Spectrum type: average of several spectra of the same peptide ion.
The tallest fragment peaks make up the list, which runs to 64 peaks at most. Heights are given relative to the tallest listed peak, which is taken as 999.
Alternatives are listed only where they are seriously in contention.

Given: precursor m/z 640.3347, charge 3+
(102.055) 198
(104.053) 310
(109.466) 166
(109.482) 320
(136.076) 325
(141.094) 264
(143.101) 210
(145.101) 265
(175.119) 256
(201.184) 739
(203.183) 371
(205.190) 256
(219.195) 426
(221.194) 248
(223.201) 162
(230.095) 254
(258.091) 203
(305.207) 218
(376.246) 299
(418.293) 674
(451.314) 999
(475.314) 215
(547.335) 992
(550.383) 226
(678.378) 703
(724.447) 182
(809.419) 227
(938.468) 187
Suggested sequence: [iTRAQ8plex]-LEMMEPC[Carbamidomethyl]SSVK[iTRAQ8plex], 99%
Modifications: an iTRAQ 8-plex tag on the N-terminus, carbamidomethylation on C7 and an iTRAQ 8-plex tag on K11
Molecular formula: C67[13C]14H139N19[15N]2O25S3
Explained intensity: 54%
Bond coverage: 8 of 10
Residues whose order the peaks leave open: P6-C7
Assignments: Imm-E = 102.055 | Imm-M = 104.053 | PC[Carbamidomethyl]-CO internal = 230.095 | PC[Carbamidomethyl] internal = 258.091 | whole tag = 305.207 | b_1 = 418.293 | y_1 = 451.314 | b_2 = 547.335 | y_2 = 550.383 | b_3 = 678.378 | y_4 = 724.447 | b_4 = 809.419 | b_5 = 938.468

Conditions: The sample analysed here came from Arabidopsis thaliana. Fragmentation was done with HCD.